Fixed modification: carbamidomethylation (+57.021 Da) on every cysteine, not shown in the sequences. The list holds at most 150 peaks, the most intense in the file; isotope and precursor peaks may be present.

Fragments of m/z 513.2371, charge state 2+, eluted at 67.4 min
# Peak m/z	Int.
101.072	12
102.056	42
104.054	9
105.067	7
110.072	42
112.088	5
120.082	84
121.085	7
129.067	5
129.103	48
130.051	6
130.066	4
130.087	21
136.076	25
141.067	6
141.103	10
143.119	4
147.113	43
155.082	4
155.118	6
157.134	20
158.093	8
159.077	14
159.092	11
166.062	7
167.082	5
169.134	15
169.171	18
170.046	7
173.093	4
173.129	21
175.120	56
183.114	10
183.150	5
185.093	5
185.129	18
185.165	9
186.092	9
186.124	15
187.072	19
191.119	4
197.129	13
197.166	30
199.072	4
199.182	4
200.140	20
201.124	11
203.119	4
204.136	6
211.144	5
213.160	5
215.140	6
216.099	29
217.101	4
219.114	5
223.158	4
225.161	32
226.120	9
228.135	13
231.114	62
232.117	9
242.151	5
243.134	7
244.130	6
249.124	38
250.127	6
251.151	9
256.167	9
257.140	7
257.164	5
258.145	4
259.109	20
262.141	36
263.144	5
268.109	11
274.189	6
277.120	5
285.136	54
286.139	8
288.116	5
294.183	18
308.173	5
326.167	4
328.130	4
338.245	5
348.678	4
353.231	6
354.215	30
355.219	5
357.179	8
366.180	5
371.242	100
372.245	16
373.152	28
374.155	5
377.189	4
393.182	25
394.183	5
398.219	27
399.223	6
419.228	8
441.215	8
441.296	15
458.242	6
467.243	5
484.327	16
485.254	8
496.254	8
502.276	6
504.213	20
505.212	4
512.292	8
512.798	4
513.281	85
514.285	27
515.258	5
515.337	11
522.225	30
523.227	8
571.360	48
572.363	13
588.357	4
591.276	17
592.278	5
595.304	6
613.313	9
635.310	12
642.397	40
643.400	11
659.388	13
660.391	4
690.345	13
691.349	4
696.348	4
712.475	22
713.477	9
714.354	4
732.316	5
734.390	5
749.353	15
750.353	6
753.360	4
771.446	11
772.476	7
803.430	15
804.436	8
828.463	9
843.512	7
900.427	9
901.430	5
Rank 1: EFNIEMDK
Conf.: 99%
PTMs: none
Chemical formula: C44H68N10O16S
Monoisotopic mass: 1024.4535 Da
Intensity explained: 25%
Cleavages seen: 6 of 7
Taxon: Candida albicans
Measured neutral mass: 1024.460 Da
Ion assignments:
* 147.11 = y1
* 262.14 = y2
* 393.18 = y3
* 522.23 = y4
* 635.31 = y5
* 749.35 = y6
* 277.12 = b2
* 129.10 = y1-H2O
* 130.09 = y1-NH3
* 244.13 = y2-H2O
* 504.21 = y4-H2O
* 259.11 = b2-H2O
* 373.15 = b3-H2O
* 102.06 = a1
* 249.12 = a2
* 357.18 = int(NIE)
* 104.05 = imm. M
* 120.08 = imm. F
* 121.09 = imm. F isotope
* 250.13 = a2 isotope
* 263.14 = y2 isotope
* 374.16 = b3-H2O isotope
* 394.18 = y3 isotope
* 505.21 = y4-H2O isotope
* 523.23 = y4 isotope
* 750.35 = y6 isotope

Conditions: The specimen is from Candida albicans. Experimental condition: material: isolated mitochondria; extract: FASP trypsin digest. Protein cleavage by trypsin. Fragmentation: HCD; instrument: LTQ Orbitrap Elite.